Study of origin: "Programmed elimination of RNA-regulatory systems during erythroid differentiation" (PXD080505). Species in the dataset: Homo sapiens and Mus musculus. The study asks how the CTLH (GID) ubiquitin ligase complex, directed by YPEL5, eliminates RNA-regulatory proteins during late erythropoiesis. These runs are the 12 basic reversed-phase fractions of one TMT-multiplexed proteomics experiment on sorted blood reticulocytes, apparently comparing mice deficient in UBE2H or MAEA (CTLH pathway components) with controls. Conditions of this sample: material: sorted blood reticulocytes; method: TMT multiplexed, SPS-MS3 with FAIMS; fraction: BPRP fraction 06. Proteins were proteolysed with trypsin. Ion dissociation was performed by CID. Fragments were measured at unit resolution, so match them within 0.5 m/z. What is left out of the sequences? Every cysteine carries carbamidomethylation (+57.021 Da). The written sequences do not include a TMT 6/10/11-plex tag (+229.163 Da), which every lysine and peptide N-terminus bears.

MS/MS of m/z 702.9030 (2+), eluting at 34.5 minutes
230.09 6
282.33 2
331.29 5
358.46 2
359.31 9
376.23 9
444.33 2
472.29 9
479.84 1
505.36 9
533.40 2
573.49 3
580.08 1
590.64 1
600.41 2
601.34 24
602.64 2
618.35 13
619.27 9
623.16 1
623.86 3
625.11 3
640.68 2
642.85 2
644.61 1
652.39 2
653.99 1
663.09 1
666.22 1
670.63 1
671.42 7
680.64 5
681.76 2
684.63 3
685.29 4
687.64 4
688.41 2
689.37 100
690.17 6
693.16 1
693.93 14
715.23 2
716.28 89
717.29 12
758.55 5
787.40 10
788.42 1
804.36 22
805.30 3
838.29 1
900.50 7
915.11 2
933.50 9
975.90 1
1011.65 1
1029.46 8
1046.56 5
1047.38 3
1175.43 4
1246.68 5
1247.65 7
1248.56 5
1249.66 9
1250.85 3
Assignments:
331.29,a1
359.31,b1 or y1-NH3
376.23,y1
505.36,y2
601.34,b3
671.42,y4-H2O
689.37,y4
693.93,prec-H2O 2+
716.28,b4
717.29,b4 iso1
787.40,y5-NH3
788.42,y5-NH3 iso1
804.36,y5
805.30,y5 iso1
1029.46,b7
1046.56,y7
1047.38,y7 iso1
Match: EELDLAEK (confidence 70%) / EELDALEK (confidence 15%) / ELEDLAEK (confidence 5%)
The order of two neighbouring residues is in doubt.
Precursor neutral mass: 1403.791 Da